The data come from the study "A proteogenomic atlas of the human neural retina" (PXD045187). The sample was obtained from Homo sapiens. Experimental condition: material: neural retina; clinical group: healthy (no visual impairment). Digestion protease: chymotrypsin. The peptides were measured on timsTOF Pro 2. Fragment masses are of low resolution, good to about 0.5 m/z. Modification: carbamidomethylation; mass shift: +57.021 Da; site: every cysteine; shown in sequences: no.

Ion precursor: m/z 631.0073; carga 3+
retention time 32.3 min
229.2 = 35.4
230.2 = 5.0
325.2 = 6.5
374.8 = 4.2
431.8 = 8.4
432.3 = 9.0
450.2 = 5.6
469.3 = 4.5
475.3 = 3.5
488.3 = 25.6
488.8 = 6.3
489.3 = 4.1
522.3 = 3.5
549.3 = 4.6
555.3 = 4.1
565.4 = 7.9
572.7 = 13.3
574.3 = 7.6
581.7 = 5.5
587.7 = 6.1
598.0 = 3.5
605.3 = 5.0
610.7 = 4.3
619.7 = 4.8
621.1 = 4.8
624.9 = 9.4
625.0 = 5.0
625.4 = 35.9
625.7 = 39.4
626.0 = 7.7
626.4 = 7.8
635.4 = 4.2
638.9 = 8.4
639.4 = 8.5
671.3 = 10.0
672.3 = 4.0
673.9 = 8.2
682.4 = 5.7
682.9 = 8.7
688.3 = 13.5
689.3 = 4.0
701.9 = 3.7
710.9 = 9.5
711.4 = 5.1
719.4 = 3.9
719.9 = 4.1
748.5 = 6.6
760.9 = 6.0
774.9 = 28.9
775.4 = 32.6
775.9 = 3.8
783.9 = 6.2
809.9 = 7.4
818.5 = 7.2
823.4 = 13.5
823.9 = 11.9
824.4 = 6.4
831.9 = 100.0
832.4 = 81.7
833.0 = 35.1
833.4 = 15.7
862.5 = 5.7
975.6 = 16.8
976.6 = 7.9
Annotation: 229.2 y2 | 635.4 b5 | 748.5 b6 | 862.5 b7 | 431.8 b7(2+) | 975.6 b8 | 488.3 b8(2+) | 565.4 b10(2+) | 638.9 b11(2+) | 682.4 b12(2+) | 710.9 b13(2+) | 774.9 b14(2+) | 831.9 b15(2+) | 325.2 y3-18 | 688.3 y13-18(2+) | 823.4 b15-17(2+) or b15-18(2+) | 625.4 precursor-18(3+) | 976.6 b8 M+1
Best match: LIRDHINLPGFSGQNPL
Match probability: 99%
Elemental formula: C85H135N25O24; Mass error: -5.9 ppm; Intensity explained: 43%; Protein match: Purine nucleoside phosphorylase (PNP, P00491); Neutral mass: 1890.000 Da; Peptide ends: one end was not made by the enzyme; Residues whose order the peaks leave open: L1-H5, P9-G10, P16-L17